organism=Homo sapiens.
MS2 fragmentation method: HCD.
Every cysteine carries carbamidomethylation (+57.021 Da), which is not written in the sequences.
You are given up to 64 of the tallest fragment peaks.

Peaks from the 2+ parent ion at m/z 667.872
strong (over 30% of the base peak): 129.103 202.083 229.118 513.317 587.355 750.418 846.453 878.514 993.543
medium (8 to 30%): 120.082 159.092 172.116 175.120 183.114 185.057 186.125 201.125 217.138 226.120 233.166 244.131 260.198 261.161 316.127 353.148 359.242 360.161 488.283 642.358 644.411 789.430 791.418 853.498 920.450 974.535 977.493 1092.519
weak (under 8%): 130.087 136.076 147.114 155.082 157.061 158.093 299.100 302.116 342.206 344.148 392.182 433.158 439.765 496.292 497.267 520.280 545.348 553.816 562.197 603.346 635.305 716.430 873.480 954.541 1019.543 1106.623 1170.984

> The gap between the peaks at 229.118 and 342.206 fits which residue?
Peak-to-peak difference 113.088; matches leucine or isoleucine (L/I), residue mass 113.084.

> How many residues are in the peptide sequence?
A total of 11 residues.

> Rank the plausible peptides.
LDLDKYVEIAR
Probability correct: 0.99

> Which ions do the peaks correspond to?
immonium Y = 136.08; y1-NH3 = 158.09; y1 = 175.12; a2 = 201.13; b2 = 229.12; b3 = 342.21; int. DLD = 344.15; y3 = 359.24; int. YVE = 392.18; y7++ = 439.77; y4 = 488.28; y8++ = 497.27; int. LDKY = 520.28; y9++ = 553.82; y5 = 587.36; y6 = 750.42; y7 = 878.51; y8 = 993.54; y9 = 1106.62

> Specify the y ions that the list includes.
y1, y3, y4, y5, y6, y7, y8 and y9.

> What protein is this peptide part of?
Serine/threonine-protein phosphatase 6 catalytic subunit (PPP6C, O00743), residues 4 to 14.